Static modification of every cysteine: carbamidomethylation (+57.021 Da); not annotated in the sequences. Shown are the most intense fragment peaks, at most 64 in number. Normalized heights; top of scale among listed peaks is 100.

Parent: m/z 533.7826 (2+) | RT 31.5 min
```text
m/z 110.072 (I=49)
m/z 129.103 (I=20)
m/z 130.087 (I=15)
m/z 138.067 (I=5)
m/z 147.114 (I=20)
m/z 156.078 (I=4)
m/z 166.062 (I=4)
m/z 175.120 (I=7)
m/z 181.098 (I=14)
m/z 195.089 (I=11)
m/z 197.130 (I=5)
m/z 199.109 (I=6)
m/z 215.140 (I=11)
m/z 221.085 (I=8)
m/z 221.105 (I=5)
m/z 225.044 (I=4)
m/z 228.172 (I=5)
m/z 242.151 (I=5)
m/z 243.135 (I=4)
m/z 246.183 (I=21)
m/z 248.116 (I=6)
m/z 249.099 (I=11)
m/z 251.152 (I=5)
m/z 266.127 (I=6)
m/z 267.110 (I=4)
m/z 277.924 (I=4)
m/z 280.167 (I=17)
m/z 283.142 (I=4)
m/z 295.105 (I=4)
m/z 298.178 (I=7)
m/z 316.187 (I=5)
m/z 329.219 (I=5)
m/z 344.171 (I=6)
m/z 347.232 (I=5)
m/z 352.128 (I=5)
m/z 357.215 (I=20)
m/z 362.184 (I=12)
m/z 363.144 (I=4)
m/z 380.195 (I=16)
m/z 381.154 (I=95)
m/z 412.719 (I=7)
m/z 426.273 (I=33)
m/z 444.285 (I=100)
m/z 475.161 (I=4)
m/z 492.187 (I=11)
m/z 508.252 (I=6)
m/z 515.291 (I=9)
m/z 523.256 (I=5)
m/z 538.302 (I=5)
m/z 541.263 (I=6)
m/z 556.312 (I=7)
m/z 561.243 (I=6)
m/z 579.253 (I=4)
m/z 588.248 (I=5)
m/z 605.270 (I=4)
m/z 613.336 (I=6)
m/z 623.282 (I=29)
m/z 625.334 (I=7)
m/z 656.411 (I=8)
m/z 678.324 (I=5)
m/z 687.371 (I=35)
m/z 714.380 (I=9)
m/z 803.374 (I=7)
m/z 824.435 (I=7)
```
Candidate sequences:
#1 LEHGADPTVK: confident
Modifications: none
Chemical formula: C46H75N13O16
Precursor error: +4.8 ppm
Intensity explained: 74%
Bonds covered: 7 of 9
Measured neutral mass: 1065.551 Da
Residues whose order the peaks leave open: L1-E2, G4-A5
Fragment matches: [(110.072, "imm H"), (129.103, "y1-H2O+"), (130.087, "y1-NH3+"), (147.114, "y1+"), (181.098, "int PT-H2O"), (195.089, "int HG"), (199.109, "int PT"), (215.140, "a2+"), (228.172, "y2-H2O+"), (243.135, "b2+"), (246.183, "y2+"), (249.099, "int EH-H2O"), (266.127, "int HGA"), (267.110, "int EH"), (280.167, "int PTV-H2O"), (298.178, "int PTV"), (329.219, "y3-H2O+"), (347.232, "y3+"), (362.184, "b3-H2O+"), (380.195, "b3+"), (381.154, "int HGAD"), (412.719, "y8++"), (426.273, "y4-H2O+"), (444.285, "y4+"), (508.252, "b5+"), (605.270, "b6-H2O+"), (623.282, "b6+"), (687.371, "y7+"), (803.374, "b8-H2O+"), (824.435, "y8+")]

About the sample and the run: The sample was sourced from Homo sapiens. Fragmentation technique: HCD.